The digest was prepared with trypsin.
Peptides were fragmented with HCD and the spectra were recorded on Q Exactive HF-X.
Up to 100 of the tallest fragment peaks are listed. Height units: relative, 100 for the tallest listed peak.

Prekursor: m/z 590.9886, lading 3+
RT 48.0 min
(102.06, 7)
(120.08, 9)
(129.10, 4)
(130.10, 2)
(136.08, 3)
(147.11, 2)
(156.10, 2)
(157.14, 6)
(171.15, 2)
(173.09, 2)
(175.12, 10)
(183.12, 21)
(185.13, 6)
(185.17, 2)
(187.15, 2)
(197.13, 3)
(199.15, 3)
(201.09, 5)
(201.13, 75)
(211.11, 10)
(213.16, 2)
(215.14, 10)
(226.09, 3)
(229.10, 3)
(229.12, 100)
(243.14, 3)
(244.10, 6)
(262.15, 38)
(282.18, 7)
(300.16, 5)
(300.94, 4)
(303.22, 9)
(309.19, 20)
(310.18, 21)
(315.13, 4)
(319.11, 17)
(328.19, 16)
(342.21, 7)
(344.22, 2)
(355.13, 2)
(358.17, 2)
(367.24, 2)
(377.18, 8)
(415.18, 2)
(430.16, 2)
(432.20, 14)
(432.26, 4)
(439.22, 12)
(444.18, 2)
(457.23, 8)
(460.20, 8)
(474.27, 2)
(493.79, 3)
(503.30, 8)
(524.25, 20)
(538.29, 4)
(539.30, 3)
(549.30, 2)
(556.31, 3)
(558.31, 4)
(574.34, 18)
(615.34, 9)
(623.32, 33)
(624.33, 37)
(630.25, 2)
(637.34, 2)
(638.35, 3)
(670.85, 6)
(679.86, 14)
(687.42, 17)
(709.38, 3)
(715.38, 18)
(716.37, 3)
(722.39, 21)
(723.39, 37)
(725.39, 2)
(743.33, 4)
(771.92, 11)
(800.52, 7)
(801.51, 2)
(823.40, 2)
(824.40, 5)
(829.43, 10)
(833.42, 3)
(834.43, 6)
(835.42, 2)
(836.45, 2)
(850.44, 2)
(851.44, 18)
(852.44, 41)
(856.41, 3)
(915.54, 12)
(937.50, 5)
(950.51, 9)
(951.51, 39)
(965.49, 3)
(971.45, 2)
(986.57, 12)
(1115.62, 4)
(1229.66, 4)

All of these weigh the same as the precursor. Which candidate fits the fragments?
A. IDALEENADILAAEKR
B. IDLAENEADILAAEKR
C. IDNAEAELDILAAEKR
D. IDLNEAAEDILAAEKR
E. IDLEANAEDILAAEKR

B, which is IDLAENEADILAAEKR. For the b and y ions, the match counts are 19 for A, 22 for B, 14 for C, 17 for D and 19 for E.

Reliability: 99%
Ion assignments: 175.12: y1 +R, 303.22: y2 +K, 432.26: y3 +E, 503.30: y4 +A, 574.34: y5 +A, 687.42: y6 +L, 344.22: y6^2, 915.54: y8 +DI, 986.57: y9 +A, 493.79: y9^2, 1115.62: y10 +E, 558.31: y10^2, 1229.66: y11 +N, 615.34: y11^2, 679.86: y12^2 +E, 715.38: y13^2 +A, 771.92: y14^2 +L, 829.43: y15^2 +D, 229.12: b2 +ID, 342.21: b3 +L, 856.41: b8, 971.45: b9 +D, 670.85: y12-H2O^2, 211.11: b2-H2O, 201.13: a2, 300.16: internal DLA, 315.13: internal AEN, 430.16: internal NEAD, 444.18: internal AENE, 102.06: Imm-E
Likely interfering peptide: EVVEVVFDSR (2+, m/z 589.81): 262.15: y2, 328.19: b3, 377.18: y3, 457.23: b4, 524.25: y4, 556.31: b5, 623.32: y5, 722.39: y6, 851.44: y7, 950.51: y8